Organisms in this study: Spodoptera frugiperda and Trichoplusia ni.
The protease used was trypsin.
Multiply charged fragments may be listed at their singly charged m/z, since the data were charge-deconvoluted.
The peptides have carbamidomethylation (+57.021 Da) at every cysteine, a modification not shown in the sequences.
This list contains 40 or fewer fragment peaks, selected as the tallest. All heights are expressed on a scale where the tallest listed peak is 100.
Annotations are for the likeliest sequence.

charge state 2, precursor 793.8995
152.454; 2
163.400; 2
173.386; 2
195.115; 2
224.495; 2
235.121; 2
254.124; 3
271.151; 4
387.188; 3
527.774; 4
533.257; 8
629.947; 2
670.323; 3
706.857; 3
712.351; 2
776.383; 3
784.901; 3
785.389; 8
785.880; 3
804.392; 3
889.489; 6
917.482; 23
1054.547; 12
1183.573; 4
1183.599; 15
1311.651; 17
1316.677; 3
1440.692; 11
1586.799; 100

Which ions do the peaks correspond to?
ion	m/z
y4	533.257
y5 +H	670.323
b2 +NR	271.151
b7	804.392
b8 +L	917.482
b9 +H	1054.547
b9 2+	527.774
b10 +E	1183.573
b11 +Q	1311.651
b12 +E	1440.692
y3-NH3	387.188
b2-NH3	254.124
a8	889.489
parent-H2O 2+	784.901
parent-NH3 2+	785.389
parent	1586.799

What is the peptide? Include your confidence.
1) NRPSTFTLHEQEK [almost certain, 99%]

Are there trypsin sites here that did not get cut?
It has none.

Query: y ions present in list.
y4 and y5.

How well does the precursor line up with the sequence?
Against the calculated m/z of 793.8997, the error is -0.3 ppm.

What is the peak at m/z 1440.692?
That's b12 at m/z 1440.692, in other words the first 12 residues (NRPSTFTLHEQE), charge 1+.